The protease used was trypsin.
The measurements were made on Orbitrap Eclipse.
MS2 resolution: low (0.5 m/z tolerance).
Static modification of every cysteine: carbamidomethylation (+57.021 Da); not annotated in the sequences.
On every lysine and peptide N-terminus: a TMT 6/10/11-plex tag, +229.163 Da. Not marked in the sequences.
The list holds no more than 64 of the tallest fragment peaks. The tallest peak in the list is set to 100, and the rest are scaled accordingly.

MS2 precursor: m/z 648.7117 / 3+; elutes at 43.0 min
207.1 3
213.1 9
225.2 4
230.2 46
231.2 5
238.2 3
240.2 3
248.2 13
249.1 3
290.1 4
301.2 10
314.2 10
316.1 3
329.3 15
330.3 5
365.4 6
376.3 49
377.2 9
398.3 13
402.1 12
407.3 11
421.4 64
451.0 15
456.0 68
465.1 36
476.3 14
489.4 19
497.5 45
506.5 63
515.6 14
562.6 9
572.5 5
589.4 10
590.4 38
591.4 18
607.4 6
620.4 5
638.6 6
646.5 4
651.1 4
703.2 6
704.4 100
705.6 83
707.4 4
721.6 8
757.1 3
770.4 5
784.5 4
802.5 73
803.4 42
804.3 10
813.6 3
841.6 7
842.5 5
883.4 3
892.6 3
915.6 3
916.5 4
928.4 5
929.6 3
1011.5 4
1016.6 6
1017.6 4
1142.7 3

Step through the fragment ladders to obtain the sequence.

For the precursor at m/z 648.7117 in charge state 3+, the neutral mass is 1943.113 Da.

y ions read from the C-terminal end; the starting point is water plus a proton (19.018):
y1 376.3: +357.3 = K(+229.16)
y2 489.4: +113.1 = L/I
y3 590.4: +101.0 = T
y5 802.5: +212.1 = a gap that fits D + P, or L/I + V (order open)
y6 915.6: +113.1 = L/I
y7 1016.6: +101.0 = T
Last y -> MH+ (whole peptide): 927.5 = a gap, not read here

In the b series, reading runs from the N-terminus and begins at a proton (1.007):
b1 329.3: +328.3 = V with the terminal +229.16
b2 476.3: +147.0 = F
b3 589.4: +113.1 = L/I
b4 704.4: +115.0 = D
b6 928.4: +224.0 = a gap that fits H + S (order open)
b8 1142.7: +214.3 = a gap that fits D + V, or L/I + T (order open)

So far the sequence reads VFLD{224.0}TL{212.1}TLK, with masses in place of the unread parts. Read L as L or I.

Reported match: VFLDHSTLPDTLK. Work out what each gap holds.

HS weighs 224.091, for the gap of 224.0.
PD weighs 212.080, for the gap of 212.1.
Whole peptide: calculated 1943.113 Da, measured 1943.113.

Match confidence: 0.99
Interpreted peaks: 301.2 is a1 | 329.3 is b1 | 376.3 is y1 | 377.2 is y1 M+1 | 421.4 is b5^2 | 456.0 is b6-H2O^2 | 465.1 is b6^2 | 476.3 is b2 | 489.4 is y2 | 506.5 is b7-H2O^2 | 515.6 is b7^2 | 589.4 is b3 | 590.4 is y3 | 591.4 is y3 M+1 | 620.4 is b9^2 | 704.4 is b4 | 784.5 is y5-H2O | 802.5 is y5 | 803.4 is y5 M+1 | 915.6 is y6 | 928.4 is b6 | 929.6 is b6 M+1 | 1011.5 is b7-H2O | 1016.6 is y7 | 1017.6 is y7 M+1 | 1142.7 is b8